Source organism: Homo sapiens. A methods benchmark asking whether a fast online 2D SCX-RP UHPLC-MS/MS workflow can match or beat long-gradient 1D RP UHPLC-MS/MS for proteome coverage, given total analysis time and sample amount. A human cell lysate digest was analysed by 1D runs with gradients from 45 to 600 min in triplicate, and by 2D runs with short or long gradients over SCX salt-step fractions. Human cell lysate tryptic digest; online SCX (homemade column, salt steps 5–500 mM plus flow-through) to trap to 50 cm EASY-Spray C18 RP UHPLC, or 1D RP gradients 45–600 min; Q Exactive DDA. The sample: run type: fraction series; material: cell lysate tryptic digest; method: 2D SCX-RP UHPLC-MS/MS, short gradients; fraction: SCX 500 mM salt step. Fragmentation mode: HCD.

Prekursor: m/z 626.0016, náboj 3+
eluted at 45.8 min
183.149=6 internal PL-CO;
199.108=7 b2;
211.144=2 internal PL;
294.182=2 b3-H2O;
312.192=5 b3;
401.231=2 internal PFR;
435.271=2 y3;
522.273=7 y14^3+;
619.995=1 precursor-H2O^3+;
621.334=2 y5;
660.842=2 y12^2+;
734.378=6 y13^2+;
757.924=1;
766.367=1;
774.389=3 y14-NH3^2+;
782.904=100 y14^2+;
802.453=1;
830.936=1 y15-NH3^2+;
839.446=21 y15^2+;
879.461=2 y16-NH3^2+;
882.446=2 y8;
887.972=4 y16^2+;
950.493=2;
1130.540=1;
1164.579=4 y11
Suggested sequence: TPLPFRPGQGGFGELFR [99%]
Mods: none; Molecular formula: C88H130N24O22; Mass error: +2.0 ppm; Bonds covered: 9 of 16; Source protein: Sorting and assembly machinery component 50 homolog (SAMM50, Q9Y512); Taxon: Homo sapiens; Stretches of unproven order: P7-Q9, G10-F12, G13-E14, L15-R17